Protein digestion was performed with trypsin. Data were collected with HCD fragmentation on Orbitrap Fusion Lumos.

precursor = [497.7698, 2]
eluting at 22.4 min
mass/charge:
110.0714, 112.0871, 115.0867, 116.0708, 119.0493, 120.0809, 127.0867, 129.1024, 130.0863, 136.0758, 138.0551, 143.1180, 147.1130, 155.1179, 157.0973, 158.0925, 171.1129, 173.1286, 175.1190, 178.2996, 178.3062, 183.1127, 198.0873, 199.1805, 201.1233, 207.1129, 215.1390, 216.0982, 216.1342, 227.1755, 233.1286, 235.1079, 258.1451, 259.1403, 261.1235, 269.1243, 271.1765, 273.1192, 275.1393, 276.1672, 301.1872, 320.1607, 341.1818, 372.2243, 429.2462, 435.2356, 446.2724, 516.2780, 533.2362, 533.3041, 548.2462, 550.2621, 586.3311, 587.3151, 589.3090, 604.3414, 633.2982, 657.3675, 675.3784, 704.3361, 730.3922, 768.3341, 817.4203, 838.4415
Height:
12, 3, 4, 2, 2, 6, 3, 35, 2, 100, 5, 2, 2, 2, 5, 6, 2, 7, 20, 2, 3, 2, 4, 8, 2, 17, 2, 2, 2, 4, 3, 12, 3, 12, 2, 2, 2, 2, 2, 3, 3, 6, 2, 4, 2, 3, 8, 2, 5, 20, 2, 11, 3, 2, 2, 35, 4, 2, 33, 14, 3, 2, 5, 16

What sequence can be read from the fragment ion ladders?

The precursor ion (m/z 497.7698, charge 2+) has a neutral mass of 993.525 Da.

From a start of water plus a proton (19.018), the y ions read from the C-terminal end:
y1 175.1190: +156.1012 = R
y2 276.1672: +101.0482 = T
y4 446.2724: +170.1052 = maybe A + V, or G + L/I; order not shown
y5 533.3041: +87.0317 = S
y6 604.3414: +71.0373 = A
y7 675.3784: +71.0370 = A
y8 838.4415: +163.0631 = Y
Delta mass, final y ion to intact peptide (MH+): 156.09 = maybe R, or G + V; order not shown

b ions, from the N-terminus, starting at a proton (1.007):
b ion 157.0973: +156.0900 = maybe R, or G + V; order not shown
b ion 320.1607: +163.0634 = Y

The steps fix <gap 156.0900>YAAS<gap 170.1052>TR, where a mass stands for residues that they leave open.

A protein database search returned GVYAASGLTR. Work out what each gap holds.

GV weighs 156.090, for the gap of 156.0900.
GL weighs 170.106, for the gap of 170.1052.
Calculated mass 993.524 Da; observed 993.525 Da.

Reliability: 0.99
What each peak is:
136.0758: immonium Y
604.3414: y6
129.1024: a2
675.3784: y7
175.1190: y1
533.3041: y5
207.1129: internal-YA-CO
838.4415: y8
235.1079: internal-YA
259.1403: y2-NH3
446.2724: y4
158.0925: y1-NH3
320.1607: b3
157.0973: b2
372.2243: y3-NH3
198.0873: internal-ASG-H2O
586.3311: y6-H2O
276.1672: y2
112.0871: immonium R-NH3
258.1451: internal-SGL
587.3151: y6-NH3
516.2780: y5-NH3
429.2462: y4-NH3
657.3675: y7-H2O
215.1390: internal-LT
216.0982: internal-ASG
171.1129: internal-GL
143.1180: internal-GL-CO